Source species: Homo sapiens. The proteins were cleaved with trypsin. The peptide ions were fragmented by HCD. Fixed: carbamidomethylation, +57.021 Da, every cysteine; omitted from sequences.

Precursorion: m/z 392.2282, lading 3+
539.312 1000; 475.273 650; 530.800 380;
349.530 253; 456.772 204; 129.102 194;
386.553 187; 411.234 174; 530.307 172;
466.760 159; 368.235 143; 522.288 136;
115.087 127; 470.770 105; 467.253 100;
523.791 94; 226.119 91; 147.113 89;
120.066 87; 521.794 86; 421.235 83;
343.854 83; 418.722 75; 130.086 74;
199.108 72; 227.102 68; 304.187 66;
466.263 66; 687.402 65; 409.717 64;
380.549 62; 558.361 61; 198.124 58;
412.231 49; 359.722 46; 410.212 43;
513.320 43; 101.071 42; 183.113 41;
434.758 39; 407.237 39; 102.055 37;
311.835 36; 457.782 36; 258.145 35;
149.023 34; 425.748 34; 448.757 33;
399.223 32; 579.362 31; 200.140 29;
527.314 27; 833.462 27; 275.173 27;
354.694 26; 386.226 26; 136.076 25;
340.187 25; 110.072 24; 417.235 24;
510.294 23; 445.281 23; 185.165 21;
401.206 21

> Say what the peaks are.
101.071  Imm-Q
129.102  y1-H2O
130.086  y1-NH3
136.076  Imm-Y
147.113  y1
198.124  a2
200.140  y3-NH3 2+
226.119  b2
359.722  y5-NH3 2+
368.235  y5 2+
386.226  p-H2O 3+
386.553  p-NH3 3+
417.235  y6-NH3 2+
425.748  y6 2+
530.307  y8-H2O 2+
530.800  y8-NH3 2+
539.312  y8 2+
579.362  y4
833.462  y6-NH3

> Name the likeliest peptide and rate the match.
{"PQVDRYRLK": "confident"}

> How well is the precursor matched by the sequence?
The m/z should be 392.2279 in theory, so the error is +0.8 ppm.

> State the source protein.
Adenosylhomocysteinase (AHCY, P23526), residues 323 to 331.